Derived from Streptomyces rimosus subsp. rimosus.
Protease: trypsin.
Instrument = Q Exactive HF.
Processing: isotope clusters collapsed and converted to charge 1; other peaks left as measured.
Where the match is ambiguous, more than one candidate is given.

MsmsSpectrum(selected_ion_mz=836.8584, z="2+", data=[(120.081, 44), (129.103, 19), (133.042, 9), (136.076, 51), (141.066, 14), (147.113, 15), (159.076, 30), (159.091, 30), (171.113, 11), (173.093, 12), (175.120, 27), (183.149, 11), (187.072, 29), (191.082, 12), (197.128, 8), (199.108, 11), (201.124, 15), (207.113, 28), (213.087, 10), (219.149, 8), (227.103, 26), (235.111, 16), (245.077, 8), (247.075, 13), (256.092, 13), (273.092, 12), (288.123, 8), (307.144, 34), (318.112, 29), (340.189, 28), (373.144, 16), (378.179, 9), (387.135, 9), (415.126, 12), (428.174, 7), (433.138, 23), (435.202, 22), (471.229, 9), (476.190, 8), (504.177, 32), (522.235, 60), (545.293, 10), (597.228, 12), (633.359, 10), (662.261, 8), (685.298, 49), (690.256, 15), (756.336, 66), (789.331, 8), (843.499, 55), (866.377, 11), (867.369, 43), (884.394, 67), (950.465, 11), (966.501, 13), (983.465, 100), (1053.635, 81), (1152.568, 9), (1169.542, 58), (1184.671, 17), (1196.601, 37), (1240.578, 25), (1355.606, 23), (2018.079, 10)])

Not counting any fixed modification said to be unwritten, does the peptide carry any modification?
Yes. Modification list: deamidation on N1 and carbamidomethylation on C14.

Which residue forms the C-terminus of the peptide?
It is lysine (K).

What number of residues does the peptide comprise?
The peptide has 15 residues.

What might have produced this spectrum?
N(+0.98)AMDAWVQAYSGAC(+57.02)K (confident, 98%)

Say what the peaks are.
y1-H2O	129.103
Imm-C(cam)	133.042
Imm-Y	136.076
y1	147.113
a2	159.076
Imm-W	159.091
b2	187.072
internal-MD	247.075
y2	307.144
b3	318.112
y3	378.179
b4-H2O	415.126
b4	433.138
y4	435.202
b5	504.177
y5	522.235
a6	662.261
y6	685.298
b6	690.256
y7	756.336
b7	789.331
y8-H2O	866.377
y8-NH3	867.369
y8	884.394
y9	983.465
y10	1169.542
y11	1240.578
y12	1355.606

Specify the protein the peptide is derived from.
Phosphate-binding protein (pstS1, A0ABY3Z5U7), residues 67 to 81.